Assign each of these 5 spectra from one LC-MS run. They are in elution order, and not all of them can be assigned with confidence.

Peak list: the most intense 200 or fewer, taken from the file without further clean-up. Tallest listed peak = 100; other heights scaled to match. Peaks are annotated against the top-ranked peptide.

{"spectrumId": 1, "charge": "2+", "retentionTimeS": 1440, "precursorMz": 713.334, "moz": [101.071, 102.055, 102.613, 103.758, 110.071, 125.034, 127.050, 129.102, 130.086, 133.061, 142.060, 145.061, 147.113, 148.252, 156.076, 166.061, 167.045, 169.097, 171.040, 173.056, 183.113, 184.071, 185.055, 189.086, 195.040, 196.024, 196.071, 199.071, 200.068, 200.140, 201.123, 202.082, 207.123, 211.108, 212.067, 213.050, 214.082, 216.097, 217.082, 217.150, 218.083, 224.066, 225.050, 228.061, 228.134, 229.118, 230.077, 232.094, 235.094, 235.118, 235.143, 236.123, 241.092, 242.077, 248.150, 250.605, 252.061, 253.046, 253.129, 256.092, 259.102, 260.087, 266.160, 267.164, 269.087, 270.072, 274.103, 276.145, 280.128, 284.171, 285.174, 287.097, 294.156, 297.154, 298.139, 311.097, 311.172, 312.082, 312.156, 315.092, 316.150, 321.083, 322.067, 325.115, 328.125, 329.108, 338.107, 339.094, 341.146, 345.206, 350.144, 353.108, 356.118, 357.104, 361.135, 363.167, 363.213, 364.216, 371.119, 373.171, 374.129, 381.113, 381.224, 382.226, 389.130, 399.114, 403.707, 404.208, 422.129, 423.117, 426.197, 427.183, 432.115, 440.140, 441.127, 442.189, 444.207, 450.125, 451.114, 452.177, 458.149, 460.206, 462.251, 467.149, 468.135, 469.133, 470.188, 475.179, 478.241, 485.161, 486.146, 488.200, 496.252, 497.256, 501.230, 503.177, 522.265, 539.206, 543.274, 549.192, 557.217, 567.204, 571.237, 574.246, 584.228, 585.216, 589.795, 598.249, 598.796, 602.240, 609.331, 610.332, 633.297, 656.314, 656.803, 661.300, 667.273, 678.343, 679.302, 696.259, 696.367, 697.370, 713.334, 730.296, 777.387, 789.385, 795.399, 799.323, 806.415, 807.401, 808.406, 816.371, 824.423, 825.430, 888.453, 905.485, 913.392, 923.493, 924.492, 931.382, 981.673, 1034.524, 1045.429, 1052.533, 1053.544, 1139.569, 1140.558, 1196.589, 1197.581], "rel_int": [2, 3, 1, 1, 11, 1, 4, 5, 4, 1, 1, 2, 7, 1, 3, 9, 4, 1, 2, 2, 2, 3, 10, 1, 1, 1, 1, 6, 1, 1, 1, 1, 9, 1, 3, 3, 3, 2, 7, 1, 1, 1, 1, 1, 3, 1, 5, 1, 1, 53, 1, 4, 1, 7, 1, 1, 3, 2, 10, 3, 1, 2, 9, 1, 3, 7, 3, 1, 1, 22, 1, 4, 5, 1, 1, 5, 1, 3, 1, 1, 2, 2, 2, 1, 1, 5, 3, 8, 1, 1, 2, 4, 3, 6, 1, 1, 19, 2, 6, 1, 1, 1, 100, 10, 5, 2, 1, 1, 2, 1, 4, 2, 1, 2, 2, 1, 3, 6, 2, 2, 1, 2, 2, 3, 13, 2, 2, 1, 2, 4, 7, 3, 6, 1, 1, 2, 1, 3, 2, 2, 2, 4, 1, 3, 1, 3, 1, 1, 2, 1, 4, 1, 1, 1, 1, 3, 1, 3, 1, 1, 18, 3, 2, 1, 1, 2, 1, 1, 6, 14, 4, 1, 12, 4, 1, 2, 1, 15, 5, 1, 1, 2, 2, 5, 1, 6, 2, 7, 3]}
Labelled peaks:
147.11,y1 +K
284.17,y2 +H
381.22,y3 +P
496.25,y4 +D
609.33,y5 +L
696.37,y6 +S
824.42,y7 +Q
923.49,y8 +V
462.25,y8(2+)
1052.53,y9 +E
1139.57,y10 +S
1196.59,y11 +G
598.80,y11(2+)
656.31,y12(2+) +N(+0.98)
230.08,b2 +NN(+0.98)
287.10,b3 +G
374.13,b4 +S
503.18,b5 +E
602.24,b6 +V
730.30,b7 +Q
1045.43,b10 +SLD
129.10,y1-H2O
130.09,y1-NH3
266.16,y2-H2O
363.21,y3-H2O
478.24,y4-H2O
806.42,y7-H2O
807.40,y7-NH3
403.71,y7-H2O(2+)
404.21,y7-NH3(2+)
905.49,y8-H2O
1034.52,y9-H2O
589.80,y11-H2O(2+)
212.07,b2-H2O
213.05,b2-NH3
269.09,b3-H2O
270.07,b3-NH3
356.12,b4-H2O
357.10,b4-NH3
485.16,b5-H2O
486.15,b5-NH3
584.23,b6-H2O
585.22,b6-NH3
799.32,b8-H2O
913.39,b9-NH3
202.08,a2
259.10,a3
475.18,a5
574.25,a6
713.33,precursor(2+)
127.05,int. GS-H2O
145.06,int. GS
173.06,int. N(+0.98)G
183.11,int. SL-H2O
189.09,int. SE-CO
199.07,int. SE-H2O
200.14,int. VQ-CO
201.12,int. SL
207.12,int. PH-CO
211.11,int. EV-H2O
216.10,int. QS
217.08,int. SE
228.13,int. VQ
229.12,int. EV
235.12,int. PH
242.08,int. N(+0.98)GS-H2O
256.09,int. GSE-H2O
260.09,int. N(+0.98)GS
274.10,int. GSE
298.14,int. SEV-H2O
316.15,int. SEV
350.14,int. DPH
373.17,int. GSEV
389.13,int. N(+0.98)GSE
444.21,int. SEVQ
101.07,Imm-Q
102.06,Imm-E
110.07,Imm-H
218.08,int. SE iso1
236.12,int. PH iso1
267.16,y2-H2O iso1
285.17,y2 iso1
364.22,y3-H2O iso1
382.23,y3 iso1
497.26,y4 iso1
610.33,y5 iso1
697.37,y6 iso1
808.41,y7-NH3 iso1
825.43,y7 iso1
924.49,y8 iso1
1053.54,y9 iso1
Peptide: NN(+0.98)GSEVQSLDPHK [very strong]
Bonds covered: 12 of 12; Order not fixed by the main ion series: none

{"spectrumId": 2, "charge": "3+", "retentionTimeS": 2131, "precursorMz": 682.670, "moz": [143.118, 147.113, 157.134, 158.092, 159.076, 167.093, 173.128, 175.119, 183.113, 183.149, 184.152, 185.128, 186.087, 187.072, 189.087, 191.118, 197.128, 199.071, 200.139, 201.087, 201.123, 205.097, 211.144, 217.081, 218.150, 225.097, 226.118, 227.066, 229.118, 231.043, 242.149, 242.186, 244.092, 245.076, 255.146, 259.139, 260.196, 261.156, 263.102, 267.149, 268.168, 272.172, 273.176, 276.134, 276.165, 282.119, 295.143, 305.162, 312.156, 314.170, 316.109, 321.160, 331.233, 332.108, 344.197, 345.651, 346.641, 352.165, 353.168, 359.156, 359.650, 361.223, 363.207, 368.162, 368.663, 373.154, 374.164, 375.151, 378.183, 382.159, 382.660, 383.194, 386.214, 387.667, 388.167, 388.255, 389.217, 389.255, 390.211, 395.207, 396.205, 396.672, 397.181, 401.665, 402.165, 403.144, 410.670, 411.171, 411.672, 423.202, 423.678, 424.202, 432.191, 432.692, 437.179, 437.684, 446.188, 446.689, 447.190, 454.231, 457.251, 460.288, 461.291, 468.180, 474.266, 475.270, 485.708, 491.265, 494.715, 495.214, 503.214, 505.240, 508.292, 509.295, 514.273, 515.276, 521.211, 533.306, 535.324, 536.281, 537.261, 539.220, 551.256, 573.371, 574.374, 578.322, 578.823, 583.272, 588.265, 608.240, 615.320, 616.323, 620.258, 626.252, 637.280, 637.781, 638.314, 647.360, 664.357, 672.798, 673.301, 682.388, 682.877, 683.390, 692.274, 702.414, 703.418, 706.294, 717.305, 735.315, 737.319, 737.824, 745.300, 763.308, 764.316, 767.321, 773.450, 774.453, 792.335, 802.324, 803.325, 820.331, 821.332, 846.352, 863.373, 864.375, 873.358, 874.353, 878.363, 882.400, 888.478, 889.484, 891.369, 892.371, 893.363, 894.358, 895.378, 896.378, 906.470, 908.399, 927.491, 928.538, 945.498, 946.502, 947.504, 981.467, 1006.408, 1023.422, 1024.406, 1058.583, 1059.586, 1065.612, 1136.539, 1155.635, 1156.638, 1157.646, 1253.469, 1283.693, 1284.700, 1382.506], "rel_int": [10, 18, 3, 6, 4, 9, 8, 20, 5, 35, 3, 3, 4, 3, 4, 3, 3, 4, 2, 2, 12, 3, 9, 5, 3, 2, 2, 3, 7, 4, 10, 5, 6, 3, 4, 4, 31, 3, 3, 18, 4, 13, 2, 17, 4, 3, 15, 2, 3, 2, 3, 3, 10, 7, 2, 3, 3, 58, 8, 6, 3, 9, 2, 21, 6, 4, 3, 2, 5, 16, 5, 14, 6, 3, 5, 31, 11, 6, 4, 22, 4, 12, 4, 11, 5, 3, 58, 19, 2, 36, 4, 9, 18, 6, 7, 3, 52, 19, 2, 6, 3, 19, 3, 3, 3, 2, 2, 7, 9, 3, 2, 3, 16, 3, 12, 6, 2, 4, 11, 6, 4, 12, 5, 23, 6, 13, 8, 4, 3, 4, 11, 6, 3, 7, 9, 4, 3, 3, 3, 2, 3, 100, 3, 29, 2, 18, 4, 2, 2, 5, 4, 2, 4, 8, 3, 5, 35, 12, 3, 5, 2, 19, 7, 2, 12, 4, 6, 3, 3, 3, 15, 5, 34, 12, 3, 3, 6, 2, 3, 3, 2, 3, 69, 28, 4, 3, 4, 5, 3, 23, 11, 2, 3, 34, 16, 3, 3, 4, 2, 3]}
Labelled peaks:
175.12,y1 +R
276.17,y2 +T
460.29,y4 +AL
573.37,y5 +I
702.41,y6 +E
773.45,y7 +A
888.48,y8 +D
945.50,y9 +G
1058.58,y10 +L
1155.64,y11 +P
578.32,y11(2+)
1283.69,y13 +GA
186.09,b2 +(+57.02)-AG
539.22,b5 +THD
626.25,b6 +S
763.31,b7 +H
382.16,b7(2+)
820.33,b8 +G
410.67,b8(2+)
891.37,b9 +A
446.19,b9(2+)
494.72,b10(2+) +P
551.26,b11(2+) +L
637.28,b13(2+) +GD
672.80,b14(2+) +A
737.32,b15(2+) +E
927.49,y9-H2O
521.21,b5-H2O
608.24,b6-H2O
745.30,b7-H2O
373.15,b7-H2O(2+)
802.32,b8-H2O
401.67,b8-H2O(2+)
873.36,b9-H2O
437.18,b9-H2O(2+)
485.71,b10-H2O(2+)
158.09,a2
259.14,a3
735.32,a7
792.34,a8
863.37,a9
157.13,int. IA-CO
159.08,int. GT
183.15,int. PL-CO
185.13,int. IA
187.07,int. DA
201.09,int. AE
211.14,int. PL
225.10,int. SH
226.12,int. GAP
244.09,int. GDA
282.12,int. SHG
314.17,int. AEI
383.19,int. PLGD
454.23,int. PLGDA
583.27,int. PLGDAE
184.15,int. PL-CO iso1
382.66,b7(2+) iso1
402.17,b8-H2O(2+) iso1
411.17,b8(2+) iso1
411.67,b8(2+) iso2
437.68,b9-H2O(2+) iso1
446.69,b9(2+) iso1
447.19,b9(2+) iso2
461.29,y4 iso1
495.21,b10(2+) iso1
574.37,y5 iso1
578.82,y11(2+) iso1
637.78,b13(2+) iso1
673.30,b14(2+) iso1
703.42,y6 iso1
737.82,b15(2+) iso1
764.32,b7 iso1
774.45,y7 iso1
803.33,b8-H2O iso1
821.33,b8 iso1
864.38,a9 iso1
889.48,y8 iso1
892.37,b9 iso1
946.50,y9 iso1
947.50,y9 iso2
1059.59,y10 iso1
1156.64,y11 iso1
1157.65,y11 iso2
1284.70,y13 iso1
Peptide: (+57.02)-AGTHDSHGAPLGDAEIALTR [moderate]

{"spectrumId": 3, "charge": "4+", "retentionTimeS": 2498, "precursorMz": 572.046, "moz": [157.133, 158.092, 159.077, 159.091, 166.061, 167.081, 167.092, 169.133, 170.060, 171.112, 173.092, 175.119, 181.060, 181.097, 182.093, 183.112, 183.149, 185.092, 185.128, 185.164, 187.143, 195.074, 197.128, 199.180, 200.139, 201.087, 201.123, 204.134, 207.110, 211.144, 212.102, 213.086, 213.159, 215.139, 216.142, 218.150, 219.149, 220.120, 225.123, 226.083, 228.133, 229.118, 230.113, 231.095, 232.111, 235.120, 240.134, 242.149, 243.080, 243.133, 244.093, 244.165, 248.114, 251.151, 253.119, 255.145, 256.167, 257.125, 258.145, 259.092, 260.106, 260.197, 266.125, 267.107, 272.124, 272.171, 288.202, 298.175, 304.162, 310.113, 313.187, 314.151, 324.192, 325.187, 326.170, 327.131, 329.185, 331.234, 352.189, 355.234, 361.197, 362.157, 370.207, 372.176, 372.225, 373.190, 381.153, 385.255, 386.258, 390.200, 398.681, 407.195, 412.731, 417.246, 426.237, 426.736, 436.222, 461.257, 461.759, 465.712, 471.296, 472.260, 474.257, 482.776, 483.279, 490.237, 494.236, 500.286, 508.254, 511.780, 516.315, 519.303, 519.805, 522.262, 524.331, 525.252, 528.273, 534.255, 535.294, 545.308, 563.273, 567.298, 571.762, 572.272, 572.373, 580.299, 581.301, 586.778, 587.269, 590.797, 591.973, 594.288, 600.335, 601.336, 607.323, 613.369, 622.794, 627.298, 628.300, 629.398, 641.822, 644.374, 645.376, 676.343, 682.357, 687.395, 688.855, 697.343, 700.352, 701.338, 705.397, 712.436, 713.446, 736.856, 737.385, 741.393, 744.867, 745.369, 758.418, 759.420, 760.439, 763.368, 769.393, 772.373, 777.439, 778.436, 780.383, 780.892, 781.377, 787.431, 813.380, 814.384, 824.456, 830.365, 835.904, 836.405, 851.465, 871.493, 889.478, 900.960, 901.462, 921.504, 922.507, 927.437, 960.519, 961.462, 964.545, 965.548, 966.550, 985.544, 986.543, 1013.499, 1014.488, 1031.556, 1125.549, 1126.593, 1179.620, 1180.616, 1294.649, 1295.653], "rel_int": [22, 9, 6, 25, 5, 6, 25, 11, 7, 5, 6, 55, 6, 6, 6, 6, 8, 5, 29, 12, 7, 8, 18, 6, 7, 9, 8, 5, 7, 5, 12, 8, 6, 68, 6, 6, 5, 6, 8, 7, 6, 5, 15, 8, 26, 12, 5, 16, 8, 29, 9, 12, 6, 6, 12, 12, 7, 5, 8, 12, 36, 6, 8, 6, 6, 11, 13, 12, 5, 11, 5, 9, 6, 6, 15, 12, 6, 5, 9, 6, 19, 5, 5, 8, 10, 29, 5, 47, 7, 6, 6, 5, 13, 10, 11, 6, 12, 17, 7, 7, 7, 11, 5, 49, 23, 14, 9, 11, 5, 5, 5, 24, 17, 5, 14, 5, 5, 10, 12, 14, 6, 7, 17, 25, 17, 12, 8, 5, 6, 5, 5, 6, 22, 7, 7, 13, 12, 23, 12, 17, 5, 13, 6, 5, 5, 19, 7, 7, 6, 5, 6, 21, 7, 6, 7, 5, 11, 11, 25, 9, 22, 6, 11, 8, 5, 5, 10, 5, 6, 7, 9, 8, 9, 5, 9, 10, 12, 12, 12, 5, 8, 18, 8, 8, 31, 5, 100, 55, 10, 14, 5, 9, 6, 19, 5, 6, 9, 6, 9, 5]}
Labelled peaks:
175.12,y1 +R
304.16,y2 +E
417.25,y3 +L
545.31,y4 +Q
644.37,y5 +V
758.42,y6 +N
871.49,y7 +L
985.54,y8 +N
1179.62,y10 +GH
1294.65,y11 +D
744.87,y12(2+) +H(+57.02)
780.38,y13(2+) +A
563.27,y14(3+) +Q
900.96,y15(2+) +I
243.13,b2 +LE
372.18,b3 +E
158.09,y1-NH3
528.27,y4-NH3
741.39,y6-NH3
835.90,y14-NH3(2+)
1013.50,y17-NH3(2+)
225.12,b2-H2O
215.14,a2
310.11,int. DGH
313.19,int. IQA
355.23,int. IIQ
381.15,int. AH(+57.02)D
216.14,a2 iso1
645.38,y5 iso1
745.37,y12(2+) iso1
759.42,y6 iso1
780.89,y13(2+) iso1
836.41,y14-NH3(2+) iso1
901.46,y15(2+) iso1
986.54,y8 iso1
1180.62,y10 iso1
1295.65,y11 iso1
Peptide: LEEIIQAH(+57.02)DGHNLNVQLER [moderate]; or LEEIIQAHDGH(+57.02)NLNVQLER [very weak]
Positional isomers that this scan does not fully resolve.

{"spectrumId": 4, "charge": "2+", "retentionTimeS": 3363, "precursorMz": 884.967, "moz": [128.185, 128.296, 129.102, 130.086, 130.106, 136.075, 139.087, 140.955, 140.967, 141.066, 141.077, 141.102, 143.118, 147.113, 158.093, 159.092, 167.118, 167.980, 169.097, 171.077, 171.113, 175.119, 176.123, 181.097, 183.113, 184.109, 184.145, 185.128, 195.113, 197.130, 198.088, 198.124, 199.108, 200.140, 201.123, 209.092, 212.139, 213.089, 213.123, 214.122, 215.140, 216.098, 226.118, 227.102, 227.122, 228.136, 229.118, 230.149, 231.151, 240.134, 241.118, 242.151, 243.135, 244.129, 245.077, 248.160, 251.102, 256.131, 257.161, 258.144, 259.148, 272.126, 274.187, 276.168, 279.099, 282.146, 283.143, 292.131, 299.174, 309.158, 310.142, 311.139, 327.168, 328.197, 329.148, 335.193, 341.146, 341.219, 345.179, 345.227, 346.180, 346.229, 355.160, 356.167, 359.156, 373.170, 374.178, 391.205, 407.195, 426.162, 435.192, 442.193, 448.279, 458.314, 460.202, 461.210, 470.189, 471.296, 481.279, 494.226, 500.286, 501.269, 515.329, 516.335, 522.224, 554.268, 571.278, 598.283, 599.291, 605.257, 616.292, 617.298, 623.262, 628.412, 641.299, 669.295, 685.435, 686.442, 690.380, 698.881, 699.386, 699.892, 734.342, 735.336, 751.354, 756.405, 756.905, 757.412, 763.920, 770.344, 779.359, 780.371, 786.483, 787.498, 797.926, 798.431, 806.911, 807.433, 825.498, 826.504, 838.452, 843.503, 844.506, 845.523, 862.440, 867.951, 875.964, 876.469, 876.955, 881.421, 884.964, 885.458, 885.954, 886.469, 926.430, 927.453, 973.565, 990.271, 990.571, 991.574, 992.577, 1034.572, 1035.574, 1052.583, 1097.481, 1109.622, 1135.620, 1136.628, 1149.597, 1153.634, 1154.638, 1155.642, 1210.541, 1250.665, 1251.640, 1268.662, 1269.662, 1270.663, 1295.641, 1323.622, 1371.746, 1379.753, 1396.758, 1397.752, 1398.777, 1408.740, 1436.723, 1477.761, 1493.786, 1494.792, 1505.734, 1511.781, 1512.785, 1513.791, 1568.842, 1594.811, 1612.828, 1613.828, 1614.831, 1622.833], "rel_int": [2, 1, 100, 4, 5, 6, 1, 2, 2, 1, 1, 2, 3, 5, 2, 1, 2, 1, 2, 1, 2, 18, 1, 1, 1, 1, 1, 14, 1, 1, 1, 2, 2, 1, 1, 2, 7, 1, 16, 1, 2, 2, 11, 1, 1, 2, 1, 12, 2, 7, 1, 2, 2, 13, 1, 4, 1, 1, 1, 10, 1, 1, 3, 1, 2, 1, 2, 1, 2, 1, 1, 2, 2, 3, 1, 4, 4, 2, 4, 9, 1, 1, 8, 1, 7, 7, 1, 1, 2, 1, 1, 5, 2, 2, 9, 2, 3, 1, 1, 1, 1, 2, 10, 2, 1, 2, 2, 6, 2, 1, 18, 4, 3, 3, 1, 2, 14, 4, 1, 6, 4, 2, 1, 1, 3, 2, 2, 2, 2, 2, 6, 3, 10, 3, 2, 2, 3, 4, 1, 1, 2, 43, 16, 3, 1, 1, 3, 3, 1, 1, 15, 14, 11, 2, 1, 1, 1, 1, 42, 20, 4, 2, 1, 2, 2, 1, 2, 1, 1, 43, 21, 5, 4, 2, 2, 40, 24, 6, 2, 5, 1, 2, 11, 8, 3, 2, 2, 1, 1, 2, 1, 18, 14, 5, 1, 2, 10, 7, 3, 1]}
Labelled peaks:
175.12,y1 +R
274.19,y2 +V
345.23,y3 +A
515.33,y5 +GI
628.41,y6 +L
685.44,y7 +G
786.48,y8 +T
843.50,y9 +G
990.57,y10 +F
1153.63,y11 +Y
1268.66,y12 +D
1396.76,y13 +K
698.88,y13(2+)
1511.78,y14 +D
1612.83,y15 +T
806.91,y15(2+)
258.14,b2 +(+57.02)-VT
373.17,b3 +D
501.27,b4 +K
616.29,b5 +D
779.36,b6 +Y
926.43,b7 +F
1594.81,b15
158.09,y1-NH3
257.16,y2-NH3
328.20,y3-NH3
825.50,y9-H2O
1135.62,y11-H2O
1251.64,y12-NH3
240.13,b2-H2O
355.16,b3-H2O
598.28,b5-H2O
129.10,a1
230.15,a2
345.18,a3
875.96,precursor-H2O(2+)
884.96,precursor(2+)
143.12,int. GL-CO
171.11,int. GL
185.13,int. IA
198.09,int. GTG-H2O
216.10,int. GTG
228.14,int. GLG
242.15,int. GIA
244.13,int. DK
251.10,int. DY-CO
279.10,int. DY
283.14,int. YF-CO
311.14,int. YF
341.22,int. GLGI
359.16,int. DKD
426.16,int. DYF
460.20,int. TDKD
136.08,Imm-Y
130.11,a1 iso1
176.12,y1 iso1
231.15,a2 iso1
259.15,b2 iso1
346.18,a3 iso1
346.23,y3 iso1
356.17,b3-H2O iso1
461.21,int. TDKD iso1
516.34,y5 iso1
599.29,b5-H2O iso1
617.30,b5 iso1
686.44,y7 iso1
699.39,y13(2+) iso1
699.89,y13(2+) iso2
844.51,y9 iso1
876.47,precursor-H2O(2+) iso1
885.46,precursor(2+) iso1
885.95,precursor(2+) iso2
991.57,y10 iso1
992.58,y10 iso2
1136.63,y11-H2O iso1
1154.64,y11 iso1
1155.64,y11 iso2
1269.66,y12 iso1
1270.66,y12 iso2
1397.75,y13 iso1
1512.79,y14 iso1
1513.79,y14 iso2
1613.83,y15 iso1
1614.83,y15 iso2
Peptide: (+57.02)-VTDKDYFGTGLGIAVR [strong]
Bonds covered: 14 of 15; Order not fixed by the main ion series: G12-I13

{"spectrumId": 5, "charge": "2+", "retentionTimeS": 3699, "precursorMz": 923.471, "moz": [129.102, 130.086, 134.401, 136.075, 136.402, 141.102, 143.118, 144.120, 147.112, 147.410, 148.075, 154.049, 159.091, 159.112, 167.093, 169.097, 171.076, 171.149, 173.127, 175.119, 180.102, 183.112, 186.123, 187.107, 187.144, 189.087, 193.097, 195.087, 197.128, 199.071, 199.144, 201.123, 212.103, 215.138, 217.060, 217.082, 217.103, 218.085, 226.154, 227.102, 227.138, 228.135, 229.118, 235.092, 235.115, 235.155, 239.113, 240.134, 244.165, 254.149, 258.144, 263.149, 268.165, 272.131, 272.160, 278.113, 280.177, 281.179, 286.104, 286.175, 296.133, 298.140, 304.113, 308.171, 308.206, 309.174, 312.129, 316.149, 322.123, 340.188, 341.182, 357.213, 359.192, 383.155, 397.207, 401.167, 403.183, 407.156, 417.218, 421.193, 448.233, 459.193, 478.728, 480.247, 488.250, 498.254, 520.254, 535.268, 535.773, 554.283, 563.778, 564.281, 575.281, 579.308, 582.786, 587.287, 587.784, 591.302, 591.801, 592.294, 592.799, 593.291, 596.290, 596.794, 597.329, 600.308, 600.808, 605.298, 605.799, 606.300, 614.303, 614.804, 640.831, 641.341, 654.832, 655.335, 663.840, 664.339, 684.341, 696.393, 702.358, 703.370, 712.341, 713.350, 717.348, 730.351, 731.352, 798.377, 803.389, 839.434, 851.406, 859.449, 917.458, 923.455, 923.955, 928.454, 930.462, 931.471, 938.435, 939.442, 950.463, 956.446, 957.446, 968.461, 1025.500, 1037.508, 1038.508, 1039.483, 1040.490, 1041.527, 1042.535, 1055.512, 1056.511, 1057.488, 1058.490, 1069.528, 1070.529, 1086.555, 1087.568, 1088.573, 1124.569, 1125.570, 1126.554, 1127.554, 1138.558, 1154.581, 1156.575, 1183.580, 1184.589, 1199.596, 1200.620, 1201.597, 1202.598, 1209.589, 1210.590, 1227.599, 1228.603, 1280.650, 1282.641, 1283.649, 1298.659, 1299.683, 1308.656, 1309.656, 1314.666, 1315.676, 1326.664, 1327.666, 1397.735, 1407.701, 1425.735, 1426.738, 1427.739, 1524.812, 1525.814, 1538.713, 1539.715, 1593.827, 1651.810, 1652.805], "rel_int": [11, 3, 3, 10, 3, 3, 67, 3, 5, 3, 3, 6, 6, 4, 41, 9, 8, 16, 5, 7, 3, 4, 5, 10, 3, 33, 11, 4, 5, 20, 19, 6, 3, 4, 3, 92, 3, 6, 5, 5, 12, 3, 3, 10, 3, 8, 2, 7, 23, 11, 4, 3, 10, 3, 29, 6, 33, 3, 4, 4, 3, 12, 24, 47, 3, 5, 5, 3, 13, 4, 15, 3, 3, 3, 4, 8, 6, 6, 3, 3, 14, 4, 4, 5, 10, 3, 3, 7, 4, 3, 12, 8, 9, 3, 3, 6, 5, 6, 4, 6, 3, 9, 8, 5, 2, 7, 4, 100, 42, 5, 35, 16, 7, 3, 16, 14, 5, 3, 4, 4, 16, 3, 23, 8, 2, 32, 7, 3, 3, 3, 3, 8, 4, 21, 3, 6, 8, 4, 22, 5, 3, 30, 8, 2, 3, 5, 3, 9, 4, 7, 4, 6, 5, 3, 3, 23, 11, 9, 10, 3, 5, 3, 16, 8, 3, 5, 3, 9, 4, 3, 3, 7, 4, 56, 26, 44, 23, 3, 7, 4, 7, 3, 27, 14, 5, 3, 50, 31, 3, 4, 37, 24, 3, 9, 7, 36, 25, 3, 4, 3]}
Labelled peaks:
235.09,y2 +ES
322.12,y3 +S
421.19,y4 +V
272.16,b2 +(+57.02)-IT
359.19,b3 +S
593.29,b5 +FS
730.35,b6 +H
956.45,b8 +PE
478.73,b8(2+)
1069.53,b9 +I
535.27,b9(2+)
1126.55,b10 +G
563.78,b10(2+)
1227.60,b11 +T
614.30,b11(2+)
1326.66,b12 +V
663.84,b12(2+)
1425.74,b13 +V
1524.81,b14 +V
217.08,y2-H2O
304.11,y3-H2O
403.18,y4-H2O
254.15,b2-H2O
341.18,b3-H2O
488.25,b4-H2O
575.28,b5-H2O
712.34,b6-H2O
938.44,b8-H2O
1209.59,b11-H2O
605.30,b11-H2O(2+)
1308.66,b12-H2O
654.83,b12-H2O(2+)
1593.83,b15-H2O
143.12,a1
244.17,a2
702.36,a6
928.45,a8
1199.60,a11
1397.74,a13
159.11,int. VS-CO
169.10,int. VS-H2O
171.08,int. TS-H2O
171.15,int. VV-CO
173.13,int. TV-CO
183.11,int. TV-H2O
187.11,int. VS
189.09,int. TS
199.14,int. VV
201.12,int. TV
227.10,int. PE
240.13,int. GTV-H2O
258.14,int. GTV
268.17,int. VVS-H2O
286.18,int. VVS
298.14,int. VSE-H2O
316.15,int. VSE
340.19,int. PEI
357.21,int. GTVV
397.21,int. PEIG
498.25,int. PEIGT
144.12,a1 iso1
218.09,y2-H2O iso1
535.77,b9(2+) iso1
564.28,b10(2+) iso1
605.80,b11-H2O(2+) iso1
606.30,b11-H2O(2+) iso2
614.80,b11(2+) iso1
655.34,b12-H2O(2+) iso1
664.34,b12(2+) iso1
713.35,b6-H2O iso1
731.35,b6 iso1
939.44,b8-H2O iso1
957.45,b8 iso1
1070.53,b9 iso1
1127.55,b10 iso1
1210.59,b11-H2O iso1
1228.60,b11 iso1
1309.66,b12-H2O iso1
1327.67,b12 iso1
1426.74,b13 iso1
1427.74,b13 iso2
1525.81,b14 iso1
Peptide: (+57.02)-ITSFSHPEIGTVVVSES [very weak]

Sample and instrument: Taxonomy: Escherichia coli. The peptides come from proteins digested with trypsin. Data were collected with HCD fragmentation on Q Exactive.